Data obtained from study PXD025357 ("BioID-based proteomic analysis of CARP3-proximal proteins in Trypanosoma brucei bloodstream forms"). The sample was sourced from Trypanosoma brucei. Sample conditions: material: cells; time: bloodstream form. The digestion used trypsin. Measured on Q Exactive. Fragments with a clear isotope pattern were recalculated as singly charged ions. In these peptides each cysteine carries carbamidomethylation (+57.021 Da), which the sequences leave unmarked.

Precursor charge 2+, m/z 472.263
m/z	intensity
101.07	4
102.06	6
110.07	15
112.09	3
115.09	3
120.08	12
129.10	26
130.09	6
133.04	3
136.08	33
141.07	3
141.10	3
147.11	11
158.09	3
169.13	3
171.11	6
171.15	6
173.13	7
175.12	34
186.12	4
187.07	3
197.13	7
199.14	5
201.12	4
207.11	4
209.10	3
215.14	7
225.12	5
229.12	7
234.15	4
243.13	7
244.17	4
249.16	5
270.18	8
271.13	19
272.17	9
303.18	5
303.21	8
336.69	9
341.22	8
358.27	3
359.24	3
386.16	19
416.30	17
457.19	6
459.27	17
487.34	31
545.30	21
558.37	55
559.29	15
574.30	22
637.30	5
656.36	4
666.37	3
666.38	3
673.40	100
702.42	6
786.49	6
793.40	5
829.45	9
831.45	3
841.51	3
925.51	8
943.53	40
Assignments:
| m/z | ion |
|---|---|
| 175.12 | y1 |
| 303.21 | y2 |
| 416.30 | y3 |
| 487.34 | y4 |
| 244.17 | y4++ |
| 558.37 | y5 |
| 673.40 | y6 |
| 786.49 | y7 |
| 271.13 | b2 |
| 386.16 | b3 |
| 457.19 | b4 |
| 158.09 | y1-NH3 |
| 243.13 | a2 |
| 943.53 | parent |
| 187.07 | int DA |
| 201.12 | int ID-CO |
| 229.12 | int ID |
| 102.06 | E immonium |
| 112.09 | R-NH3 immonium |
Peptide: (+27.99)-EIDAALKR
Match confidence: 90%
Mods: formylation on the N-terminus | Chemical formula: C40H70N12O14 | Calculated mass: 942.5134 Da | Intensity explained: 51% | Bonds covered: 7 of 7 | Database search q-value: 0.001 | Observed mass: 942.511 Da